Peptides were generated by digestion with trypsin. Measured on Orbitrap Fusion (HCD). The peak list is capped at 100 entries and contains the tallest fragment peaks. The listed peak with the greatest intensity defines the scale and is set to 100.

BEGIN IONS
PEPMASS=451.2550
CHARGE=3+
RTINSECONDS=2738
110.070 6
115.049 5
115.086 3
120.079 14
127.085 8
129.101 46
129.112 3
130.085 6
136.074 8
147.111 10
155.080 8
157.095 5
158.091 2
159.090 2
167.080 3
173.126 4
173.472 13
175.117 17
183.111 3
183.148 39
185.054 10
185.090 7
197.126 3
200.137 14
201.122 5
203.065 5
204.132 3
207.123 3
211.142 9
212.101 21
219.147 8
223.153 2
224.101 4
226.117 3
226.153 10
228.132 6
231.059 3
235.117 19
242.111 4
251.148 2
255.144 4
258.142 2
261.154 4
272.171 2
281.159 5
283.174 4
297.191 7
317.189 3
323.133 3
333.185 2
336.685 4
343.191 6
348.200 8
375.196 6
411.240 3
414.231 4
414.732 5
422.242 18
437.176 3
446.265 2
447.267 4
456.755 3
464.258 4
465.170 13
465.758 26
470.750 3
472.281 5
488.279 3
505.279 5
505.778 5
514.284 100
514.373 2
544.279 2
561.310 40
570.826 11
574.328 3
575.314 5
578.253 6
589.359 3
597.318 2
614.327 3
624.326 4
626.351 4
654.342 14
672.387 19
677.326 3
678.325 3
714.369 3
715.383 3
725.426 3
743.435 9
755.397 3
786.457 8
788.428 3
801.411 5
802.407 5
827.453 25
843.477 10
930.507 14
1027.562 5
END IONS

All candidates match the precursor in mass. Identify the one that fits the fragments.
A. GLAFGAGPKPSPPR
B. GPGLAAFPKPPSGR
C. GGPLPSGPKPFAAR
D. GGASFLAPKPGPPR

Option C. Matched b and y fragment ions: 2 for A, 7 for B, 14 for C and 3 for D.

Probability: 99%
Peak labels: {"514.284": "y10^2+", "561.310": "y5", "183.148": "int PL-CO", "465.758": "y9^2+", "212.101": "b3", "175.117": "y1", "120.079": "F immonium", "930.507": "y9", "570.826": "y11^2+", "226.153": "int PK", "843.477": "y8", "211.142": "int PL", "127.085": "int GP-CO", "786.457": "y7", "155.080": "int GP", "185.090": "int PS", "1027.562": "y10", "115.049": "b2", "157.095": "int PS-CO", "505.778": "y10-H2O^2+ iso1", "505.279": "y10-H2O^2+", "281.159": "y5^2+", "283.174": "int GPK", "242.111": "int PSG", "464.258": "y4", "224.101": "int PSG-H2O", "317.189": "y3", "456.755": "y9-H2O^2+", "129.112": "R immonium", "167.080": "int PS-H2O", "158.091": "y1-NH3", "544.279": "y5-NH3"}